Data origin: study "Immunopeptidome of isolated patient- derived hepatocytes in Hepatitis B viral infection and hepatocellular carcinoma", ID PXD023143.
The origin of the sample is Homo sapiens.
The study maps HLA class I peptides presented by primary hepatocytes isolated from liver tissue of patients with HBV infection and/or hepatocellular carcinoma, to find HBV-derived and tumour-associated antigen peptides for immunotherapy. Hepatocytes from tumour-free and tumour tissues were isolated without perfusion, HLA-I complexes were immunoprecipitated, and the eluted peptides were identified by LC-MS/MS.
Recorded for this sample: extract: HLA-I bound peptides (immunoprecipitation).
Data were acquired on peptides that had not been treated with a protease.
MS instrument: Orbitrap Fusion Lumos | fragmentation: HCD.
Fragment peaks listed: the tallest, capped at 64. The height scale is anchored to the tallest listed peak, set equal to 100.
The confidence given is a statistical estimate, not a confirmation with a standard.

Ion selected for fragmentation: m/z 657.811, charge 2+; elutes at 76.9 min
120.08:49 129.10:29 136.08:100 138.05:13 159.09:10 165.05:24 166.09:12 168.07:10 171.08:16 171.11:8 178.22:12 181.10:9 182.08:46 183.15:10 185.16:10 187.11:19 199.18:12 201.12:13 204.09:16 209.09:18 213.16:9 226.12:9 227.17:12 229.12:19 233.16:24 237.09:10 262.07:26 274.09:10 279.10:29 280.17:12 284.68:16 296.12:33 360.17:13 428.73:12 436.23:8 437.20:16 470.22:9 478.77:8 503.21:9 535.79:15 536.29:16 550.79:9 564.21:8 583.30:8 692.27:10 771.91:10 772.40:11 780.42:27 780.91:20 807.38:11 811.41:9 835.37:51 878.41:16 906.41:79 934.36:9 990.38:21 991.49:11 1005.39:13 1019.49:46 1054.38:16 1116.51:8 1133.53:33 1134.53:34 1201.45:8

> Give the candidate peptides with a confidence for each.
1. (pyro)-QPVEFNHAINY (near certain, 99%)

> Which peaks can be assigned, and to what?
136.08 [Imm-Y], 906.41 [b8], 835.37 [b7], 120.08 [Imm-F], 182.08 [y1], 1019.49 [b9], 1134.53 [b10 isotope], 1133.53 [b10], 296.12 [y2], 279.10 [y2-NH3], 229.12 [internal VE], 209.09 [b2], 437.20 [b4], 878.41 [y7], 201.12 [internal VE-CO], 280.17 [a3], 991.49 [a9], 807.38 [a7], 181.10 [a2], 470.22 [internal FNHA], 1116.51 [b10-NH3], 436.23 [internal NHAI]

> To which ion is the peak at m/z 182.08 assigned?
What appears at m/z 182.08 is y1, namely the last residue (Y), charge 1+.

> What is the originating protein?
Paired amphipathic helix protein Sin3a (SIN3A, Q96ST3), residues 300 to 310.

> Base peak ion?
The ion Imm-Y gives the peak at m/z 136.08; it corresponds to the immonium ion of tyrosine.